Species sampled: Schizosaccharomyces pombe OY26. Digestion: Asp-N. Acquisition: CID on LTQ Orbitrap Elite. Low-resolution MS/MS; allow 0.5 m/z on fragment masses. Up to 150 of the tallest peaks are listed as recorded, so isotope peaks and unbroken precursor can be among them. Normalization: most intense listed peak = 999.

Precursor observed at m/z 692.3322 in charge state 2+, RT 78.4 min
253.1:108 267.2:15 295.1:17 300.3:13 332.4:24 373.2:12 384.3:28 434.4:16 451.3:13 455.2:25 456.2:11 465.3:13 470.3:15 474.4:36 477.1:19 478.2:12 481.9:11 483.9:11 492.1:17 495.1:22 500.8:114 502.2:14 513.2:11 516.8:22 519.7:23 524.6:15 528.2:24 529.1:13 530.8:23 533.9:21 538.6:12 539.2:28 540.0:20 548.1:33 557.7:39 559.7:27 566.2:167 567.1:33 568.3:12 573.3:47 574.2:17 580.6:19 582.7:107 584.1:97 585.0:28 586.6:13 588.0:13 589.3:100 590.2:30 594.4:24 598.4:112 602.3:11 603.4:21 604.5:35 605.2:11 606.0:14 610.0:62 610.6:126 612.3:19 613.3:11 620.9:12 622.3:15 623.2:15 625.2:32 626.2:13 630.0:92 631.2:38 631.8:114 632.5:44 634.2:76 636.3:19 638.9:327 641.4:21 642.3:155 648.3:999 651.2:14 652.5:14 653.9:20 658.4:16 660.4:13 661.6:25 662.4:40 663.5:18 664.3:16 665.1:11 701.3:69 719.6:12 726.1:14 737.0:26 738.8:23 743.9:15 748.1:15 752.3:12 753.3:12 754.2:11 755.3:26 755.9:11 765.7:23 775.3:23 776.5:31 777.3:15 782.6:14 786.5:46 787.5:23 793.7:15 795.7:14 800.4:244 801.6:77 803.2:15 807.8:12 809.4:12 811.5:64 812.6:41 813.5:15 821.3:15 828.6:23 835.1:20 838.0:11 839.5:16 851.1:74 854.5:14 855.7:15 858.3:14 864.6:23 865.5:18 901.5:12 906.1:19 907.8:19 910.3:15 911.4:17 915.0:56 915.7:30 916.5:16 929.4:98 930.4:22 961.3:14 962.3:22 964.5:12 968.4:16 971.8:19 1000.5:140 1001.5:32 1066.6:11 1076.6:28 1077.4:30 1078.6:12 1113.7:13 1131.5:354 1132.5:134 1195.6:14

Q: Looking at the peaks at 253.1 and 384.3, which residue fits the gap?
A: The residue matching the gap of 131.2 is methionine (M), residue mass 131.0.

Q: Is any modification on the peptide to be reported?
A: Modifications to report: none.

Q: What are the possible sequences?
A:
#1 DTTRVGAVEAMYA (confidence 99%)

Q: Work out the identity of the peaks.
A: y2 = 253.1 | y3 = 384.3 | y4 = 455.2 | y5 = 584.1 | b5 = 573.3 | b7 = 701.3 | b8 = 800.4 | b9 = 929.4 | b10 = 1000.5 | b10^2 = 500.8 | b11 = 1131.5 | b12^2 = 648.3 | b12-H2O^2 = 638.9 | b11^2 or y5-H2O = 566.2 | b5 M+1 = 574.2 | y5 M+1 = 585.0 | b8 M+1 = 801.6 | b9 M+1 = 930.4 | b10 M+1 = 1001.5 | b11 M+1 = 1132.5

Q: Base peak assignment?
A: The ion at m/z 648.3 is b12^2, corresponding to the first 12 residues (DTTRVGAVEAMY), charge 2+.

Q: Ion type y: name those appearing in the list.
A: y2, y3, y4 and y5.